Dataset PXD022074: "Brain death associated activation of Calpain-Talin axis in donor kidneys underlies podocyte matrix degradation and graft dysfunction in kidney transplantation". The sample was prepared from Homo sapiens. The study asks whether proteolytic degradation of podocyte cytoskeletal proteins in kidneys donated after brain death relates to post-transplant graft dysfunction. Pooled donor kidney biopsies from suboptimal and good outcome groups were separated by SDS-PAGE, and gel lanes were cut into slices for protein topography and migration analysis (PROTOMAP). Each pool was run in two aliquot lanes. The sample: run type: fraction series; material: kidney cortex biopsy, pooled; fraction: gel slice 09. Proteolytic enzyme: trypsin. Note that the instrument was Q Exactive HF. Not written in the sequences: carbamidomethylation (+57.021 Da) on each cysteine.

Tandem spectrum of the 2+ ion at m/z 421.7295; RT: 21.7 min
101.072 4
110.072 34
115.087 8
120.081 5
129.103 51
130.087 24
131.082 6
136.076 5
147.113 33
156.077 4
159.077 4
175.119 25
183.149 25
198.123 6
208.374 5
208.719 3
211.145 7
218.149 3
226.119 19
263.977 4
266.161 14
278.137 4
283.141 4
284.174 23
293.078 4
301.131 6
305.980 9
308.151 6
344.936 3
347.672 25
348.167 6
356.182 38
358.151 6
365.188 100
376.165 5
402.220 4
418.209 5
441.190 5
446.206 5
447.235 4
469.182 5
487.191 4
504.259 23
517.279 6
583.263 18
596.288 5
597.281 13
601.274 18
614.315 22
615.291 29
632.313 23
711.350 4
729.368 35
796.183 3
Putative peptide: LPQGYHK (confidence 0.99)
PTMs: none | Precursor mass error: -0.2 ppm | Explained intensity: 66% | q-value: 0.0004 | Neutral mass: 841.444 Da | Stretches of unproven order: none
Annotated peaks: Imm-Q (101.072) | Imm-H (110.072) | y1-H2O (129.103) | y1-NH3 (130.087) | Imm-Y (136.076) | y1 (147.113) | a2 (183.149) | PQ-CO internal (198.123) | b2 (211.145) | PQ internal (226.119) | y2-H2O (266.161) | PQG internal (283.141) | y2 (284.174) | YH internal (301.131) | y5-NH3 2+ (308.151) | GYH internal (358.151) | y6 2+ (365.188) | PQGY internal (446.206) | y3 (447.235) | y4 (504.259) | PQGYH internal (583.263) | y5-NH3 (615.291) | y5 (632.313) | y6 (729.368)